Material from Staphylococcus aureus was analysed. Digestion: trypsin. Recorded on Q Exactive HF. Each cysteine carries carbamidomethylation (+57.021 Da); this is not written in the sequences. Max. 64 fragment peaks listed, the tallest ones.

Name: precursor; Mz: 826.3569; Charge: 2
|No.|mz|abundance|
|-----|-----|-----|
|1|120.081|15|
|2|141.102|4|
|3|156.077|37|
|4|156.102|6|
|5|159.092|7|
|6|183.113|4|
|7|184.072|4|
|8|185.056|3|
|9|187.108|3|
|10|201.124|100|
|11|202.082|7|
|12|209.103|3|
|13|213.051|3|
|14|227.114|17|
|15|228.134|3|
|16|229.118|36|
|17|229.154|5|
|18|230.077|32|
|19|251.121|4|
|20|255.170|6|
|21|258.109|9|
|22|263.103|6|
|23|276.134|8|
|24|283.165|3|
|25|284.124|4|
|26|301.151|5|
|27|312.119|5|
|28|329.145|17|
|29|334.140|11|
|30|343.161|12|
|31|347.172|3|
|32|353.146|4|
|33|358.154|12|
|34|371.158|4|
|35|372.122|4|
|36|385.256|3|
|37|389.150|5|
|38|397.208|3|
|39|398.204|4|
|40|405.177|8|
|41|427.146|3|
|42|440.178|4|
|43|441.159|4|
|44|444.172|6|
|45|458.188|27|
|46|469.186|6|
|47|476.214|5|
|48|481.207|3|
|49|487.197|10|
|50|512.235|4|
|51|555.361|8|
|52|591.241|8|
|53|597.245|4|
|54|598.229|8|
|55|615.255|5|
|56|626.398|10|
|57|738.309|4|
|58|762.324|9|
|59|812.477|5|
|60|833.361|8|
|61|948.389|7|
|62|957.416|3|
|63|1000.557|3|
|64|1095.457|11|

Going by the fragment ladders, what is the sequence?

The 2+ precursor at m/z 826.3569 corresponds to a neutral mass of 1650.699 Da.

In the y series, reading runs from the C-terminus and begins at water plus a proton (19.018):
y1 156.077: +137.059 = H
y2 227.114: +71.037 = A
y3 358.154: +131.040 = M
y4 487.197: +129.043 = E
y5 615.255: +128.058 = Q
y6 762.324: +147.069 = F
y7 833.361: +71.037 = A
y8 948.389: +115.028 = D
y9 1095.457: +147.068 = F
Last y ion to MH+: 556.25 = residues not identified by this step

With a proton (1.007) as the starting point, the b ladder from the N-terminus reads:
b2 229.118: +228.111 = perhaps D + L/I, or E + V, or M + P (order unknown)
b3 343.161: +114.043 = N
b4 458.188: +115.027 = D

From b 458.188, y 1095.457 and the neutral mass: 99.07 = V

These steps get as far as {228.111}NDVFDAFQEMAH, leaving the gaps open.

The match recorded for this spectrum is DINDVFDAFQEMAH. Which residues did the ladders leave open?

DI accounts for the 228.111 gap (calc. 228.111).
Its calculated mass is 1650.698 Da, and the precursor gives 1650.699.

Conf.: confident, 99%
Matched peaks: 201.124 is a2, 156.077 is y1, 229.118 is b2, 230.077 is internal-ND, 458.188 is b4, 227.114 is y2, 329.145 is internal-NDV, 120.081 is immonium F, 358.154 is y3, 343.161 is b3, 334.140 is internal-FDA, 1095.457 is y9, 487.197 is y4, 258.109 is internal-QE, 762.324 is y6, 276.134 is internal-FQ, 833.361 is y7, 598.229 is y5-NH3, 405.177 is internal-FQE, 202.082 is internal-ND-CO, 948.389 is y8, 263.103 is internal-FD, 469.186 is y4-H2O, 476.214 is internal-NDVF, 615.255 is y5, 389.150 is internal-QEM, 441.159 is b4-NH3, 440.178 is b4-H2O, 597.245 is y5-H2O, 209.103 is y2-H2O, 347.172 is internal-AFQ, 481.207 is internal-FDAF, 228.134 is internal-IN